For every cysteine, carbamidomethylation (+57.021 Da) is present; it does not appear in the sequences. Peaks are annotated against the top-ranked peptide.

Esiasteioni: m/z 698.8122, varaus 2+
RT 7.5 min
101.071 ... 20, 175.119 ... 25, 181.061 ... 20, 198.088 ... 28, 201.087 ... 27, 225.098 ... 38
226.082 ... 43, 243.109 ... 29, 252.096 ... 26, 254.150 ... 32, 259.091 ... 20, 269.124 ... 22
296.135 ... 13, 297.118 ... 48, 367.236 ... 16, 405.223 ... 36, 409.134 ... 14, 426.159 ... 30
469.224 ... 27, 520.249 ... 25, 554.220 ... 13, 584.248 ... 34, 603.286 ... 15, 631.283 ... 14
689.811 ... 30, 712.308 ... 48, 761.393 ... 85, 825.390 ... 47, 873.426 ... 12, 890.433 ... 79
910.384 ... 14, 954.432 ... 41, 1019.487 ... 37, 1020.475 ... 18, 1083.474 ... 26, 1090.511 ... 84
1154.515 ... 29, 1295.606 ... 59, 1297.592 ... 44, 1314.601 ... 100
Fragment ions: 175.119 (y1) | 469.224 (y3) | 584.248 (y4) | 712.308 (y5) | 825.390 (y6) | 954.432 (y7) | 1083.474 (y8) | 1154.515 (y9) | 243.109 (b2) | 405.223 (y3-CH4SO) | 520.249 (y4-CH4SO) | 761.393 (y6-CH4SO) | 890.433 (y7-CH4SO) | 1090.511 (y9-CH4SO) | 225.098 (b2-H2O) | 226.082 (b2-NH3) | 296.135 (b3-H2O) | 297.118 (b3-NH3) | 426.159 (b4-NH3) | 554.220 (b5-H2O) | 910.384 (b8-H2O) | 101.071 (a1) | 689.811 (parent-H2O++) | 201.087 (internal AE) | 259.091 (internal EE)
Potential peptides:
#1 QNAEELQDFM(+15.99)R, probability 99%
Elemental formula: C57H89N17O22S
Calculated monoisotopic mass: 1395.6089 Da
Explained intensity: 67%
Backbone bonds with an ion: 8 of 10
Observed mass: 1395.610 Da

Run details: Recorded for this sample: material: cells. Protease for the digest: trypsin. Instrument | Orbitrap Fusion Lumos.